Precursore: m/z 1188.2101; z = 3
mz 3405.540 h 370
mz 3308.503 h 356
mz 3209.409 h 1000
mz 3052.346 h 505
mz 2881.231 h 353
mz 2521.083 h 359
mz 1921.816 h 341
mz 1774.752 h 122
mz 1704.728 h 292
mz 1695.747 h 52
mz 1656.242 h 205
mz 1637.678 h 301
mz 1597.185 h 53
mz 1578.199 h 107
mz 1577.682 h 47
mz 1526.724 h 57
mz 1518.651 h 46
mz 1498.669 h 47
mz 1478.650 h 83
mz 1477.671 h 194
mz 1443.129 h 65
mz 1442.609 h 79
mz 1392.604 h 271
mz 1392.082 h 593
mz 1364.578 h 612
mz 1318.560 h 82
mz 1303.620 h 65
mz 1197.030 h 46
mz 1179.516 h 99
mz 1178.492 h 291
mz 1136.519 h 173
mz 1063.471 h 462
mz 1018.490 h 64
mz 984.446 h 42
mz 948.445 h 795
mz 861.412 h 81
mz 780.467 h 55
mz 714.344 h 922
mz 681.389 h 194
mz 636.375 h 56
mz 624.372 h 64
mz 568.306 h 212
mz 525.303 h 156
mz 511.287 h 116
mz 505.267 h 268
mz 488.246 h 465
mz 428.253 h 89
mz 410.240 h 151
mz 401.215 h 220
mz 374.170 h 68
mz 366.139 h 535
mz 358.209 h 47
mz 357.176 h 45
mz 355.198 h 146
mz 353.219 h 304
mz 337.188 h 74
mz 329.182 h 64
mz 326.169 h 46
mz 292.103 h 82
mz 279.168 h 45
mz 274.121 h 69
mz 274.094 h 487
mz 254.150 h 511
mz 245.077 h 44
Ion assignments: 245.08 (internal DE); 254.15 (b2); 274.12 (internal C(cam)L); 329.18 (internal GTGL); 353.22 (b3); 355.20 (internal PVGT); 374.17 (internal FPE); 401.22 (y3); 410.24 (b4); 488.25 (y4); 511.29 (b5); 525.30 (internal PVGTGL); 568.31 (b6); 681.39 (b7); 714.34 (y6); 780.47 (b8); 861.41 (y7); 948.45 (y8); 1063.47 (y9); 1178.49 (y10); 1318.56 (y21++); 1364.58 (y11); 1392.08 (y22++); 1477.67 (y12); 1597.19 (y27-NH3++); 1637.68 (y13); 1774.75 (y14); 1921.82 (y15); 2521.08 (y20); 3052.35 (y25)
Match: (cam)-VPVGTGLVFDEQLNDFHC(cam)LWDDSFPESPER (prob. 0.70) or something else (prob. 0.30)
Measured neutral mass: 3561.608 Da

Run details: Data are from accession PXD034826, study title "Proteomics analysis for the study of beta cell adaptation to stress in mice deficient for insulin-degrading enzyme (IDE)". The specimen is from Mus musculus. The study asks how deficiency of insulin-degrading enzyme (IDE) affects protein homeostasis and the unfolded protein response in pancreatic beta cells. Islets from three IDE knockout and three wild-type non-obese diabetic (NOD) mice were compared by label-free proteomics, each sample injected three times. The sample: strain: NOD; material: pancreatic islets. The enzyme used for digestion was trypsin. The data come from timsTOF. The peak lists were processed by MaxQuant, which moves fragments of known charge to their 1+ m/z.